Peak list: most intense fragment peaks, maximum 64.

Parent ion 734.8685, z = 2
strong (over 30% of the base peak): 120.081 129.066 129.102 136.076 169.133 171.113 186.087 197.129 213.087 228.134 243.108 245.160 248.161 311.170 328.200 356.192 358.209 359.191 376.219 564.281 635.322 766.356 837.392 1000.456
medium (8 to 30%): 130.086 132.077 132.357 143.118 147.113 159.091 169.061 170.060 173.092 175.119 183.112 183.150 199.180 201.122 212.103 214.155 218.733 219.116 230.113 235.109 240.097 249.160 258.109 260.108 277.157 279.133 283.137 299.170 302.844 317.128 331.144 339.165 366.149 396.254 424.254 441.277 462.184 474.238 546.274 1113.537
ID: LGGQIYAMAGMQTK
Estimated probability: 0.99
Mods: none | Chemical formula: C63H105N17O19S2 | Calculated monoisotopic mass: 1467.7214 Da | Share of listed intensity explained: 65% | Protein's organism: Proteus mirabilis | Observed mass: 1467.722 Da | Order not fixed by the main ion series: L1-G2, G10-M11
Peaks accounted for: 147.113 is y1 | 248.161 is y2 | 376.219 is y3 | 564.281 is y5 | 635.322 is y6 | 766.356 is y7 | 837.392 is y8 | 1000.456 is y9 | 1113.537 is y10 | 171.113 is b2 | 228.134 is b3 | 356.192 is b4 | 129.102 is y1-H2O | 130.086 is y1-NH3 | 358.209 is y3-H2O | 359.191 is y3-NH3 | 546.274 is y5-H2O | 339.165 is b4-NH3 | 143.118 is a2 | 328.200 is a4 | 129.066 is int AG | 186.087 is int GQ | 212.103 is int QT-H2O | 230.113 is int QT | 235.109 is int YA | 243.108 is int GGQ | 249.160 is int IY-CO | 260.108 is int MQ | 277.157 is int IY | 299.170 is int GQI | 317.128 is int GMQ | 331.144 is int AMAG | 366.149 is int YAM | 136.076 is Y immonium

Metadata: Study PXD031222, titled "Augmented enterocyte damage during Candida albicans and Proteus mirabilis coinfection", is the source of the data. The study's record names Candida albicans and Proteus mirabilis HI4320. Sample details: strain: HI4320; medium: KBM cell culture medium; treatment: none (unconditioned medium); time: 5 h. The digestion used trypsin. The mass spectrometer used for acquisition was Q Exactive HF.